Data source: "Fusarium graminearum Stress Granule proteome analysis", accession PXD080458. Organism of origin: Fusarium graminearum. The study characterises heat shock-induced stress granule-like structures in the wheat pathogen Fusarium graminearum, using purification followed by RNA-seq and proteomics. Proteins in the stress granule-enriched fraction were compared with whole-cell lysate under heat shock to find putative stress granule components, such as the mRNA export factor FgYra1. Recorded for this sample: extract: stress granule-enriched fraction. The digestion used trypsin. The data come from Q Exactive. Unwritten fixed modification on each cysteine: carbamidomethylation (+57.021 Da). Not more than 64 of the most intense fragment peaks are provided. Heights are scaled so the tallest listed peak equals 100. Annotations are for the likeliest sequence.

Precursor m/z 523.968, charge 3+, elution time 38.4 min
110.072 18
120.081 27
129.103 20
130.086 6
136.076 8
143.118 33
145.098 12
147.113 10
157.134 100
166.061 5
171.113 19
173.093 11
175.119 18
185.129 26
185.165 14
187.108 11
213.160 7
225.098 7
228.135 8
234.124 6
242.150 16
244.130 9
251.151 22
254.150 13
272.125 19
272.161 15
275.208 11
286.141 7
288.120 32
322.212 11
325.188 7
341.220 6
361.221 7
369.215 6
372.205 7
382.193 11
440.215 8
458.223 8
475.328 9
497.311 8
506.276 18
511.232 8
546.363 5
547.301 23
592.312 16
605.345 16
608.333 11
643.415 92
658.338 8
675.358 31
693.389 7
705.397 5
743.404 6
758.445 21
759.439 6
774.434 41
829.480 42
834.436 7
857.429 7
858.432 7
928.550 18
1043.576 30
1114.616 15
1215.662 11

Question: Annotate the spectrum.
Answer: y1 +K = 147.113; y2 +K = 275.208; y4 +SL = 475.328; y5 +A = 546.363; y6 +P = 643.415; y6²⁺ = 322.212; y7 +D = 758.445; y8 +A = 829.480; y9 +V = 928.550; y10 +D = 1043.576; y11 +A = 1114.616; y12 +T = 1215.662; y12²⁺ = 608.333; y14²⁺ +GI = 693.389; b2 +AI = 185.129; b3 +G = 242.150; y1-H2O = 129.103; y1-NH3 = 130.086; a2 = 157.134; int(IG-CO) = 143.118; int(TA-CO) = 145.098; int(IG) = 171.113; int(TA) = 173.093; int(GIT-H2O) = 254.150; int(GIT) = 272.161; int(ADV) = 286.141; int(TAD) = 288.120; int(PASL) = 369.215; int(PASLK) = 497.311

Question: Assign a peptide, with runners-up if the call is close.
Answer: AIGITADVADPASLKK
Posterior probability: 99%